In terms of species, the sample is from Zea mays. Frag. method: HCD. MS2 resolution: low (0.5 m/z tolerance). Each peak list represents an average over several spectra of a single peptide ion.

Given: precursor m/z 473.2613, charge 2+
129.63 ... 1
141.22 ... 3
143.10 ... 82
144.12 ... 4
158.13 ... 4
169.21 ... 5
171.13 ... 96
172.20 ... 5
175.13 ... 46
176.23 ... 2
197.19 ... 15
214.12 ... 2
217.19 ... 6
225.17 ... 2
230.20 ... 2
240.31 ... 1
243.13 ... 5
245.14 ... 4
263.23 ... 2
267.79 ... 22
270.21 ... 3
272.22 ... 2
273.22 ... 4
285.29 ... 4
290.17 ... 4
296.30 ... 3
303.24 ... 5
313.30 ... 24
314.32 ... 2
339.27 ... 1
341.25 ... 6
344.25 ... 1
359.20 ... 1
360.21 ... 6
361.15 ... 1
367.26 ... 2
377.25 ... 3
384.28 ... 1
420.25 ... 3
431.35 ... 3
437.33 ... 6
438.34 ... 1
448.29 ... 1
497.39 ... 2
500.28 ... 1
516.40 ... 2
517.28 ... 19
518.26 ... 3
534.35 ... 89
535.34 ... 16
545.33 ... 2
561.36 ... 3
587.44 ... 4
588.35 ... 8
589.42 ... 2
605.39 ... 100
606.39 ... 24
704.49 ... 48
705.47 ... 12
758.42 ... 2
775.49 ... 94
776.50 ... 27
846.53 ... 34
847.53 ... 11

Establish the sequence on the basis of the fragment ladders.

A neutral mass of 944.508 Da follows from the precursor at m/z 473.2613 with charge 2+.

Reading from the C-terminal end, the y series starts at water plus a proton (19.018):
y1 175.13: +156.11 = R
y2 290.17: +115.04 = D
y3 437.33: +147.16 = F
y4 534.35: +97.02 = P
y5 605.39: +71.04 = A
y6 704.49: +99.10 = V
y7 775.49: +71.00 = A
y8 846.53: +71.04 = A
How far from the last y ion to MH+? 98.99 = V

b ladder from the N-terminus, baseline proton = 1.007:
b2 171.13: +170.12 = a gap, perhaps A + V, or G + L/I
b4 341.25: +170.12 = a gap, perhaps A + V, or G + L/I

Match: VAAVAPFDR, calculated mass 944.508 Da.

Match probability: 99%
Fragment assignments:
y5 605.39
b2 171.13
y7 775.49
y4 534.35
a2 143.10
y6 704.49
y1 175.13
y8 846.53
y7 isotope 776.50
a4 313.30
y5 isotope 606.39
y4(2+) 267.79
y4-17 517.28
y4 isotope 535.34
y6 isotope 705.47
y8 isotope 847.53
y5-17 588.35
y3 437.33
b4 341.25
y5(2+) 303.24
y2 290.17
y2-17 273.22
y1-17 158.13
y5-18 587.44
y4-17 isotope 518.26
y3-17 420.25
y2-18 272.22
y5-17 isotope 589.42
y3 isotope 438.34